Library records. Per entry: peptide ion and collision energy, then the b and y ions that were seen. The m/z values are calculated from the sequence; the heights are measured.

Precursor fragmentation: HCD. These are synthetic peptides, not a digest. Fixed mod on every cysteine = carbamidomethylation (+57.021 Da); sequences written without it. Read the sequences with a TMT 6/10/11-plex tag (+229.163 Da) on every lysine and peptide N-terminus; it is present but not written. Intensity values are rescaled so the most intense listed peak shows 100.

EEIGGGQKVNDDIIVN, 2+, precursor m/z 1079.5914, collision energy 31
[359.213,6%] <b1>; [488.255,12%] <b2>; [601.339,9%] <b3>; [629.364,6%] <b8^2+>; [629.864,2%] <y9^2+>
[658.361,3%] <b4>; [678.898,10%] <b9^2+>; [715.382,2%] <b5>; [735.919,8%] <b10^2+>; [772.404,1%] <b6>
[793.433,44%] <b11^2+>; [850.946,100%] <b12^2+>; [900.462,2%] <b7>; [907.488,56%] <b13^2+>; [964.030,64%] <b14^2+>
[1013.565,35%] <b15^2+>; [1257.720,1%] <b8>; [1356.789,1%] <b9>

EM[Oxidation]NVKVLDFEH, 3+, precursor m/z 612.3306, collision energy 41
[156.077,100%] <y1>; [285.119,5%] <y2>; [359.213,8%] <b1>; [432.188,4%] <y3>; [538.812,7%] <b5^2+>
[547.215,2%] <y4>; [588.347,3%] <b6^2+>; [620.291,2%] <b3>; [702.402,6%] <b8^2+>

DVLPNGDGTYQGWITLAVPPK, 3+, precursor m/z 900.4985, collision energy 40
[237.168,2%] <y2^2+>; [285.694,7%] <y3^2+>; [345.197,5%] <b1>; [376.276,84%] <y1>; [444.266,15%] <b2>
[473.328,34%] <y2>; [557.350,50%] <b3>; [570.381,100%] <y3>; [669.450,11%] <y4>; [740.487,4%] <y5>
[768.445,7%] <b5>; [825.467,3%] <b6>; [940.494,11%] <b7>; [954.619,2%] <y7>; [997.515,4%] <b8>
[1098.563,12%] <b9>; [1261.626,7%] <b10>; [1389.685,6%] <b11>; [1446.706,8%] <b12>

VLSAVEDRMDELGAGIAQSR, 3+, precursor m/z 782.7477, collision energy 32
[175.119,13%] <y1>; [262.151,4%] <y2>; [329.239,27%] <b1>; [442.323,18%] <b2>; [461.247,6%] <y4>
[529.355,4%] <b3>; [550.319,15%] <b8^2+>; [600.392,11%] <b4>; [615.839,4%] <b9^2+>; [631.352,9%] <y6>
[673.353,100%] <b10^2+>; [699.460,14%] <b5>; [702.357,60%] <y13^2+>; [737.874,31%] <b11^2+>; [759.411,26%] <y8>
[759.870,71%] <y14^2+>; [794.416,14%] <b12^2+>; [822.927,6%] <b13^2+>; [824.391,5%] <y15^2+>; [828.503,34%] <b6>
[858.445,8%] <b14^2+>; [872.495,20%] <y9>; [873.926,7%] <y16^2+>; [886.956,24%] <b15^2+>; [909.444,6%] <y17^2+>
[943.530,33%] <b7>; [952.960,17%] <y18^2+>; [979.017,13%] <b17^2+>; [1001.537,36%] <y10>; [1009.502,32%] <y19^2+>
[1043.046,7%] <b18^2+>; [1086.562,7%] <b19^2+>; [1116.564,8%] <y11>; [1247.605,6%] <y12>

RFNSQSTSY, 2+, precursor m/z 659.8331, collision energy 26
[182.081,11%] <y1>; [269.113,28%] <y2>; [367.711,3%] <b4^2+>; [370.161,6%] <y3>; [386.271,6%] <b1>
[431.740,11%] <b5^2+>; [457.193,4%] <y4>; [475.256,17%] <b6^2+>; [525.780,52%] <b7^2+>; [569.296,100%] <b8^2+>
[647.383,8%] <b3>; [734.415,4%] <b4>; [862.473,13%] <b5>; [949.505,12%] <b6>; [1050.553,16%] <b7>
[1137.585,5%] <b8>

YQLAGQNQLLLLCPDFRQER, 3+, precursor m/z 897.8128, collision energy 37
[175.119,37%] <y1>; [294.664,2%] <y4^2+>; [304.162,4%] <y2>; [368.198,100%] <y5^2+>; [393.234,27%] <b1>
[432.220,12%] <y3>; [474.238,10%] <y7^2+>; [521.292,36%] <b2>; [554.254,7%] <y8^2+>; [588.321,2%] <y4>
[610.796,6%] <y9^2+>; [634.376,37%] <b3>; [667.338,6%] <y10^2+>; [705.413,46%] <b4>; [723.880,4%] <y11^2+>
[735.390,22%] <y5>; [762.435,17%] <b5>; [844.451,2%] <y13^2+>; [850.417,1%] <y6>; [890.493,25%] <b6>
[901.473,2%] <y14^2+>; [947.469,7%] <y7>; [994.013,5%] <y16^2+>; [1004.536,13%] <b7>; [1029.531,8%] <y17^2+>
[1086.073,4%] <y18^2+>; [1107.500,5%] <y8>; [1132.595,15%] <b8>; [1150.102,6%] <y19^2+>; [1220.584,4%] <y9>
[1245.679,9%] <b9>; [1259.160,4%] <b19^2+>; [1333.668,2%] <y10>; [1446.752,1%] <y11>; [1471.847,2%] <b11>

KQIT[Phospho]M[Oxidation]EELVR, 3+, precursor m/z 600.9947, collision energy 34
[175.119,100%] <y1>; [274.187,7%] <y2>; [294.218,30%] <b1^2+>; [358.247,73%] <b2^2+>; [387.271,39%] <y3>
[414.789,67%] <b3^2+>; [516.314,25%] <y4>; [587.428,8%] <b1>; [643.335,8%] <b6^2+>; [645.357,13%] <y5>
[707.856,14%] <b7^2+>; [792.392,18%] <y6>; [813.933,4%] <b9^2+>